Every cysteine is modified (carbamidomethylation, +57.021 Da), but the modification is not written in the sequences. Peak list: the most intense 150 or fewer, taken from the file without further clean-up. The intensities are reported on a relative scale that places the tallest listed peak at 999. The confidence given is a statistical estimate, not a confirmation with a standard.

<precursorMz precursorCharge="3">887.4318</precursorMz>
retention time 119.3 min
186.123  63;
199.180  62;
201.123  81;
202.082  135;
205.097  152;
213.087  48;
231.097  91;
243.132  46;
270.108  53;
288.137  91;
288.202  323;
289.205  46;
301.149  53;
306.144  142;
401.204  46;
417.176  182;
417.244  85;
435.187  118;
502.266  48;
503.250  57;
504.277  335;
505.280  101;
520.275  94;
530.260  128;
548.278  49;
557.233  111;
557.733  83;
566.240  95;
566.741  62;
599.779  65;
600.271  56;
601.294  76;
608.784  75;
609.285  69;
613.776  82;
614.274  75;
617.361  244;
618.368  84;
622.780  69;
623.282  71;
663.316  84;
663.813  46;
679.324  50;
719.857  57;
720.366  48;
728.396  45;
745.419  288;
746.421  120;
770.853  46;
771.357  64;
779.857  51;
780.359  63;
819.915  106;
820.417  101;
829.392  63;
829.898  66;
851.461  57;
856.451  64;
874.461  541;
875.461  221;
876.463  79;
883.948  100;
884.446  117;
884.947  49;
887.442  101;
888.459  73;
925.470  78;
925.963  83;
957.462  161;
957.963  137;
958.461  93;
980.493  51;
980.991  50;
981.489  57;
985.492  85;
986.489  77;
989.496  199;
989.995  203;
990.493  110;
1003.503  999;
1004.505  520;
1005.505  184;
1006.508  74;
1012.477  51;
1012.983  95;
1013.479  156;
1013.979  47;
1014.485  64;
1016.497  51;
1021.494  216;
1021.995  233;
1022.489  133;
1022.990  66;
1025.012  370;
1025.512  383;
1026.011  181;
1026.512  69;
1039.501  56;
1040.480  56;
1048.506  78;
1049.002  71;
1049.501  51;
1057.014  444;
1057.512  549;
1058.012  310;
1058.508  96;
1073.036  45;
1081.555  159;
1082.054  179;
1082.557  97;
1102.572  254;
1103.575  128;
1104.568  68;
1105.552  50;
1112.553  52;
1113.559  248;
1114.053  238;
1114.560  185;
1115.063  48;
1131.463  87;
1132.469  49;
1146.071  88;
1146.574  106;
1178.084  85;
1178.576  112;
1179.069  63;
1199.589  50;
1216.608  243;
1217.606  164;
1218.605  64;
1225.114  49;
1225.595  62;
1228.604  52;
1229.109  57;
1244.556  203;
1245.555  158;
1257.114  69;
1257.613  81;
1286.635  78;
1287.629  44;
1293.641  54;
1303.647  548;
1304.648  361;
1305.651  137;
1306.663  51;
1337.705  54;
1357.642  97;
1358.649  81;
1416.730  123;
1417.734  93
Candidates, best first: unknown
Measured neutral mass: 2659.274 Da

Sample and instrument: Species sampled: Homo sapiens. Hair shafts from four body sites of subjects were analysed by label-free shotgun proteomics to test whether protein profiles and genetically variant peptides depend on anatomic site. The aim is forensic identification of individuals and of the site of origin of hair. The peptides result from digestion with trypsin. Tandem mass spectra were obtained on Q Exactive by means of HCD fragmentation.